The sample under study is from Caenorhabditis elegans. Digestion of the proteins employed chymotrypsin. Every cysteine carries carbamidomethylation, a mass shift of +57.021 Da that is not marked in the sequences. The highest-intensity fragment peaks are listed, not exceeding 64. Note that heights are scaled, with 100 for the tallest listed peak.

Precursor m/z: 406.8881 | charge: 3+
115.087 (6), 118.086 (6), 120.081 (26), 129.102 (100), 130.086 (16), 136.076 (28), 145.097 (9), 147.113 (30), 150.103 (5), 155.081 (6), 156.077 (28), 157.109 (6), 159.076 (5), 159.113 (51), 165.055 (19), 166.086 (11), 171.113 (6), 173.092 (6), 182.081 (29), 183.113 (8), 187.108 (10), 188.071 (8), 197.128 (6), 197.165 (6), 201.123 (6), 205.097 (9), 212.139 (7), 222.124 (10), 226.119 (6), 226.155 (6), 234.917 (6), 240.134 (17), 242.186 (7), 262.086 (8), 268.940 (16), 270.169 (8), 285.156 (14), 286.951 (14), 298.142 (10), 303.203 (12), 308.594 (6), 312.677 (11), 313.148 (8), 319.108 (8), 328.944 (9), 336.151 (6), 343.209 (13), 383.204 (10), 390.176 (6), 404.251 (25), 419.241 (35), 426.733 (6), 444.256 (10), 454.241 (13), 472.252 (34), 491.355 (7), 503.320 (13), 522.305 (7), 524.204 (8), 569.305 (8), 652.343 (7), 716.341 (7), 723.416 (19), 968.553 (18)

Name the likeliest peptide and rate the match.
SVREPM(+15.99)VTGVK
P(correct): 99%
Other possibilities: none in contention

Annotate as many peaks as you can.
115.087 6 n/a
118.086 6 n/a
120.081 26 n/a
129.102 100 y1-H2O
130.086 16 y1-NH3
136.076 28 n/a
145.097 9 n/a
147.113 30 y1
150.103 5 n/a
155.081 6 n/a
156.077 28 n/a
157.109 6 n/a
159.076 5 n/a
159.113 51 a2
165.055 19 n/a
166.086 11 n/a
171.113 6 n/a
173.092 6 n/a
182.081 29 n/a
183.113 8 n/a
187.108 10 b2
188.071 8 n/a
197.128 6 n/a
197.165 6 n/a
201.123 6 n/a
205.097 9 n/a
212.139 7 n/a
222.124 10 n/a
226.119 6 n/a
226.155 6 n/a
234.917 6 n/a
240.134 17 n/a
242.186 7 n/a
262.086 8 n/a
268.940 16 n/a
270.169 8 n/a
285.156 14 b5++
286.951 14 n/a
298.142 10 n/a
303.203 12 y3
308.594 6 n/a
312.677 11 n/a
313.148 8 n/a
319.108 8 n/a
328.944 9 n/a
336.151 6 n/a
343.209 13 b3
383.204 10 int(REP)
390.176 6 n/a
404.251 25 y4
419.241 35 n/a
426.733 6 n/a
444.256 10 a4
454.241 13 b4-H2O
472.252 34 b4
491.355 7 n/a
503.320 13 y5
522.305 7 n/a
524.204 8 n/a
569.305 8 b5
652.343 7 b6-CH4SO
716.341 7 b6
723.416 19 n/a
968.553 18 y9-CH4SO

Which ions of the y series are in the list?
y1, y3, y4 and y5.